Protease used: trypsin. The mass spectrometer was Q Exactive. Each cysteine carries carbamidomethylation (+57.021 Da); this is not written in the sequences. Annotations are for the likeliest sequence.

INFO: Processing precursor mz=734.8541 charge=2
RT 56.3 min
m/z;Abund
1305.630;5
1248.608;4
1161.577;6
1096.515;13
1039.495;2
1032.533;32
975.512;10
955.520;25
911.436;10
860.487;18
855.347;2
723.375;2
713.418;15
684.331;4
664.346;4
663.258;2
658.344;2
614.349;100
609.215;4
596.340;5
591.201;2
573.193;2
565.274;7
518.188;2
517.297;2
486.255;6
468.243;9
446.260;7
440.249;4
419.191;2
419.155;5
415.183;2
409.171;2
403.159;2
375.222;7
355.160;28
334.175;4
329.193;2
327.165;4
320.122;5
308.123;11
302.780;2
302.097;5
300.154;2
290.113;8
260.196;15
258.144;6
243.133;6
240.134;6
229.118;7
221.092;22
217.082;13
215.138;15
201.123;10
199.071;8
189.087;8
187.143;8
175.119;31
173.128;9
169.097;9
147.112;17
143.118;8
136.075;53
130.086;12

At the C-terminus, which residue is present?
K = lysine.

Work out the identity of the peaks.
[(614.35, "y6"), (136.08, "immonium Y"), (1032.53, "y10"), (355.16, "internal PAAD"), (221.09, "b2"), (860.49, "y8"), (147.11, "y1"), (713.42, "y7"), (260.20, "y2"), (217.08, "internal SE"), (130.09, "y1-NH3"), (308.12, "b3"), (201.12, "internal DL-CO"), (975.51, "y9"), (468.24, "internal PAADL"), (169.10, "internal PA"), (290.11, "b3-H2O"), (199.07, "internal SE-H2O"), (189.09, "internal SE-CO"), (375.22, "y3"), (229.12, "internal DL"), (446.26, "y4"), (240.13, "internal PAA"), (1161.58, "y11"), (1305.63, "y13"), (320.12, "internal GDF"), (419.16, "b4-H2O"), (302.10, "internal EGD"), (596.34, "y6-H2O"), (1248.61, "y12"), (609.22, "b6"), (517.30, "y5"), (300.15, "internal ADL"), (591.20, "b6-H2O"), (419.19, "internal GDFV"), (855.35, "b8")]

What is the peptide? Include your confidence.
{"YGSEGDFVPAADLK": "99%"}

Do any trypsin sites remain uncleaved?
None present.

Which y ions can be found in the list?
y1, y2, y3, y4, y5, y6, y7, y8, y9, y10, y11, y12 and y13.

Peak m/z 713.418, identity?
Assignment for m/z 713.418: y7, i.e. the last 7 residues (VPAADLK), charge 1+.